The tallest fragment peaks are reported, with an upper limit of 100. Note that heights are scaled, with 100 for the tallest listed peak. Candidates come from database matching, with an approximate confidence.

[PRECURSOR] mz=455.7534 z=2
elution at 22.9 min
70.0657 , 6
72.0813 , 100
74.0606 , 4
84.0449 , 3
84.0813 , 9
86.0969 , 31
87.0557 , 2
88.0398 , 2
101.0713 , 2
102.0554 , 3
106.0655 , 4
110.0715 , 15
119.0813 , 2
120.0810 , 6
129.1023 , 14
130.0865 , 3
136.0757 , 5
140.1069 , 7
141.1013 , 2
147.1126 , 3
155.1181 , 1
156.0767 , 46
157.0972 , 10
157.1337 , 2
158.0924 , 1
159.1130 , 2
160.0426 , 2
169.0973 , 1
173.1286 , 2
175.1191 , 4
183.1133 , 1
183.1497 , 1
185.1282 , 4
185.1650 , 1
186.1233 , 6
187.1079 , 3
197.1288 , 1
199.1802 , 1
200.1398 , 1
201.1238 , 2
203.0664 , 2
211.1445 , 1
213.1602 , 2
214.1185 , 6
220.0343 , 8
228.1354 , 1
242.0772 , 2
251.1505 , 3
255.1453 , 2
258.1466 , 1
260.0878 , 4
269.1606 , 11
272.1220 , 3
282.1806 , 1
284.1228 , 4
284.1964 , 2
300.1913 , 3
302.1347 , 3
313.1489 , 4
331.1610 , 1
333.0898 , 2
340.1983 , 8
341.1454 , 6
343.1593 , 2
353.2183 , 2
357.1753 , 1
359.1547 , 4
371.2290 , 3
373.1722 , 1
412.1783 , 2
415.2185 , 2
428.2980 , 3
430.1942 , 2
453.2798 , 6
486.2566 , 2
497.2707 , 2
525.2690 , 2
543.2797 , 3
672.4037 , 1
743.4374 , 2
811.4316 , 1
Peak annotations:
156.0767  y(1)+
269.1606  y(2)+
340.1983  y(3)+
453.2798  y(4)+
811.4316  y(8)+
157.0972  b(2)+
272.1220  b(3)+
359.1547  b(4)+
251.1505  y(2)-H2O+
341.1454  b(4)-H2O+
129.1023  a(2)+
331.1610  a(4)+
157.1337  IA-CO internal
159.1130  SV-CO internal
169.0973  SV-H2O internal
185.1282  IA internal
185.1650  VI-CO internal
187.1079  SV internal
203.0664  DS internal
213.1602  VI internal
242.0772  GDS-H2O internal
260.0878  GDS internal
282.1806  SVI-H2O internal
284.1228  DSV-H2O internal
284.1964  VIA internal
300.1913  SVI internal
302.1347  DSV internal
371.2290  SVIA internal
415.2185  DSVI internal
72.0813  imm(V)
86.0969  imm(L/I)
88.0398  imm(D)
110.0715  imm(H)
Proposed sequence: VGDSVIAIH
ID confidence: firm, 99%
Other candidates: none
Precursor mass error: +0.3 ppm; Protein: Pyruvate kinase (PF3D7_0626800, C6KTA4); Protein's organism: Plasmodium falciparum; Neutral mass: 909.492 Da; Peptide ends: one end was not made by the enzyme

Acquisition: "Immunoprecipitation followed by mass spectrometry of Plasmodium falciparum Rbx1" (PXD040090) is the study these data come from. Material from Plasmodium falciparum 3D7 was analysed. Conditions of this sample: genotype: episomal PfRbx1-myc expression; treatment: Myc-Trap immunoprecipitation; extract: anti-Myc immunoprecipitate eluate. The proteins were cleaved with trypsin. Fragment spectra were generated by HCD and measured on Q Exactive HF.